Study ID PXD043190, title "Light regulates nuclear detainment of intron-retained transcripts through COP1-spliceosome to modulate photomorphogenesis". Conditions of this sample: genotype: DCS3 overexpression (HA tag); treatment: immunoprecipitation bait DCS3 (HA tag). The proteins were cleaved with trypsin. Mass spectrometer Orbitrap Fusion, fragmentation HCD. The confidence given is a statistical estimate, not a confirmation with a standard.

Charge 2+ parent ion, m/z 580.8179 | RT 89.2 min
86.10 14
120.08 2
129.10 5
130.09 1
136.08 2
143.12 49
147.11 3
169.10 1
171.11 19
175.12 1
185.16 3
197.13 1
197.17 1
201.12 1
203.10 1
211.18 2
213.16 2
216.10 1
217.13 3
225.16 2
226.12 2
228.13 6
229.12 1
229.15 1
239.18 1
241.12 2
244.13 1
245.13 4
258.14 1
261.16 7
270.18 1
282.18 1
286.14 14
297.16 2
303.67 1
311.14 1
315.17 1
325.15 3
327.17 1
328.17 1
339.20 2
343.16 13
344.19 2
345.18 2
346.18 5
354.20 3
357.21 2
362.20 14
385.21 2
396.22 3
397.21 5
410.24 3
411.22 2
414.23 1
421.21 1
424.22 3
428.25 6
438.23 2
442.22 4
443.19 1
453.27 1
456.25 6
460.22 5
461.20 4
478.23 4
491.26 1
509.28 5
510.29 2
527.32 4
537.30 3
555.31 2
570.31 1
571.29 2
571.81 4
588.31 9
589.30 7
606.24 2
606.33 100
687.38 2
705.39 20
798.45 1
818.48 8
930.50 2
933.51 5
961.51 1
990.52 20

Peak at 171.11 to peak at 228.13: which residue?
The two peaks differ by 57.02; this matches glycine (G), residue mass 57.02.

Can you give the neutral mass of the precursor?
A neutral mass of 1159.621 Da follows from (m/z − 1.00728) × 2.

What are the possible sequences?
GLGDLVPFTNK
Confidence: high, 99%

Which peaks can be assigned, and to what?
y1 +K (147.11), y2 +N (261.16), y3 +T (362.20), y4 +F (509.28), y5 +P (606.33), y5²⁺ (303.67), y6 +V (705.39), y7 +L (818.48), y8 +D (933.51), y9 +G (990.52), b2 +GL (171.11), b3 +G (228.13), b4 +D (343.16), b5 +L (456.25), b6 +V (555.31), y1-H2O (129.10), y1-NH3 (130.09), y2-NH3 (244.13), y3-H2O (344.19), y3-NH3 (345.18), y4-H2O (491.26), y5-H2O (588.31), y5-NH3 (589.30), y6-H2O (687.38), b4-H2O (325.15), b5-H2O (438.23), b6-H2O (537.30), a2 (143.12), a4 (315.17), a5 (428.25), a6 (527.32), parent-H2O²⁺ (571.81), internal-LV-CO (185.16), internal-VP (197.13), internal-DL-CO (201.12), internal-LV (213.16), internal-TN (216.10), internal-PF-CO (217.13), internal-DL (229.12), internal-PF (245.13), internal-LGD (286.14), internal-PFT-H2O (328.17), internal-PFT (346.18), internal-GDLV (385.21), internal-PFTN (460.22), Imm-L/I (86.10), Imm-F (120.08)

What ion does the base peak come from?
It is y5 at m/z 606.33: the last 5 residues (PFTNK), charge 1+.

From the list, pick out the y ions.
y1, y2, y3, y4, y5, y6, y7, y8 and y9.

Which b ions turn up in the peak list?
b2, b3, b4, b5 and b6.

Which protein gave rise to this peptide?
Allene oxide cyclase 1, chloroplastic (AOC1, Q9LS03), residues 110 to 120 (shared; other genes: 3).